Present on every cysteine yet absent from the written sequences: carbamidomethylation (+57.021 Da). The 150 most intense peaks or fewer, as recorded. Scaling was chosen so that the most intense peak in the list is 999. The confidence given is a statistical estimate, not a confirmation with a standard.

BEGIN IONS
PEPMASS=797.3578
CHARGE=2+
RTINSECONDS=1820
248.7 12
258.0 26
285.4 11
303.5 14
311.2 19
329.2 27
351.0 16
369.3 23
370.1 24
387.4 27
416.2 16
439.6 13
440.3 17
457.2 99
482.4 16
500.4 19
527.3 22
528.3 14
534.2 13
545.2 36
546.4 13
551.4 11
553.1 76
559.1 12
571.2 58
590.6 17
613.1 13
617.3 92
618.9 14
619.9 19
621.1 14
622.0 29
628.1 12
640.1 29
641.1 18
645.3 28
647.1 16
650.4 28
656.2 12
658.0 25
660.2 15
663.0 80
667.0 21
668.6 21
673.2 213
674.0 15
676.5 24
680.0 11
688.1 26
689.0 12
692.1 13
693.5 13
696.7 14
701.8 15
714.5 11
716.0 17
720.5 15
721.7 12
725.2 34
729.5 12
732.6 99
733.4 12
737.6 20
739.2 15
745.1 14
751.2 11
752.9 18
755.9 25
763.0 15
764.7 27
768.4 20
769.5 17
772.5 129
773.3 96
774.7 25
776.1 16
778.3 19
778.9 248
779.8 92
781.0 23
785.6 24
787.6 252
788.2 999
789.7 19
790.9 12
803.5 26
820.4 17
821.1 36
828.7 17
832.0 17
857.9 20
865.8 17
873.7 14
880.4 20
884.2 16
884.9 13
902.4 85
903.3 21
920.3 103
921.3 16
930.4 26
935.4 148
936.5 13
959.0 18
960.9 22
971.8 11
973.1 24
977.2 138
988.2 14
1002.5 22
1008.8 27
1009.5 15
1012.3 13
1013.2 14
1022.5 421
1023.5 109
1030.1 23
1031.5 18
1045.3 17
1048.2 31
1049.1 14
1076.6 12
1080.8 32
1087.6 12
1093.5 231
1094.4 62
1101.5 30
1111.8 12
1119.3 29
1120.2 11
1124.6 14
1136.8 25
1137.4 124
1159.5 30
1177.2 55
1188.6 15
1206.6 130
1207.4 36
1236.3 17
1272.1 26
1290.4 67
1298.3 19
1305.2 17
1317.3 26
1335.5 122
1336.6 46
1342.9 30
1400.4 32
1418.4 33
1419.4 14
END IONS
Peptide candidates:
  TMMEQAVWCPANR (98%)
Modified residues: only the fixed ones
Chemical formula: C66H104N20O20S3
Mass error: +7.1 ppm
Matched intensity: 22%
Cleavages seen: 5 of 12
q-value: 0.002
Source protein: L-fucose isomerase (fucI, B2UN39)
Location: 425-437
Species: Akkermansia muciniphila
Observed mass: 1592.701 Da
Order not shown by the fragments: T1-E4, Q5-A6, P10-R13
Explained peaks: y4+ 457.2, y5+ 617.3, y6+ 803.5, y7+ 902.4, y9+ 1101.5, b9+ 1137.4, precursor-H2O++ 788.2, y7+ 13C 903.3

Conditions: Taxon: Akkermansia muciniphila ATCC BAA-835. Conditions of this sample: strain: Muc T (ATCC BAA-835); material: cells; genotype: wild type; medium: basal medium with 0.5% purified mucin; time: 15 h. Cleavage enzyme: trypsin. Fragment spectra were generated by CID and measured on LTQ Orbitrap. Fragment masses are of low resolution, good to about 0.5 m/z.